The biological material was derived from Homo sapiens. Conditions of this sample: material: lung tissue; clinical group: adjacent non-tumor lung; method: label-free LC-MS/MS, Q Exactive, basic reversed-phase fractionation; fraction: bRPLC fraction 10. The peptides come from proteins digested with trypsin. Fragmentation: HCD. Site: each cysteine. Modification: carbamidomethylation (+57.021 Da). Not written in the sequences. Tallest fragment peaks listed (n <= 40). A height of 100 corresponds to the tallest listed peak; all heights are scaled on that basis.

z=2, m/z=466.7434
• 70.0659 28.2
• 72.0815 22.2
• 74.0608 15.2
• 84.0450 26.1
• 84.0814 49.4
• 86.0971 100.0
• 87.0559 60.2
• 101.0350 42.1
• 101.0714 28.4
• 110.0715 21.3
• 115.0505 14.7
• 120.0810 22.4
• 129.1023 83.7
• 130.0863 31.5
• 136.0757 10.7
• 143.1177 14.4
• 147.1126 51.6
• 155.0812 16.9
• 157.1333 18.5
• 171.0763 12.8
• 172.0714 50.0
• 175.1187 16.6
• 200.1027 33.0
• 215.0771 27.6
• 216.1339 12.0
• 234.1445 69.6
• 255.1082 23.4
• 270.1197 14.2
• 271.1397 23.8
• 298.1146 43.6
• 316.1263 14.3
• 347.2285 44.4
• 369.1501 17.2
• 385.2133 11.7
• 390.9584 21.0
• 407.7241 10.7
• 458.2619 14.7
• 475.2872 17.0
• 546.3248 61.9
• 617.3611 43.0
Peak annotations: y1 +K = 147.1126 | y2 +S = 234.1445 | y3 +L = 347.2285 | y4 +Q = 475.2872 | y5 +A = 546.3248 | y6 +A = 617.3611 | b1 +[Carbamyl]-G = 101.0350 | b2 +N = 215.0771 | b3 +T = 316.1263 | y1-H2O = 129.1023 | y1-NH3 = 130.0863 | y2-H2O = 216.1339 | y4-NH3 = 458.2619 | y8-H2O(2+) = 407.7241 | b3-H2O = 298.1146 | b4-H2O = 369.1501 | int. AQ = 200.1027 | int. AAQ = 271.1397 | imm. T = 74.0608 | imm. Q-NH3 = 84.0450 | imm. K-NH3 = 84.0814 | imm. L/I = 86.0971 | imm. N = 87.0559 | imm. Q = 101.0714
Match: [Carbamyl]-GNTAAQLSK
Chance of being right: 99%
PTMs: carbamylation on the N-terminus
Elemental formula: C37H65N13O15
Share of listed intensity explained: 74%
Protein's organism: Homo sapiens
Observed mass: 931.472 Da
Residues the ladder does not order: none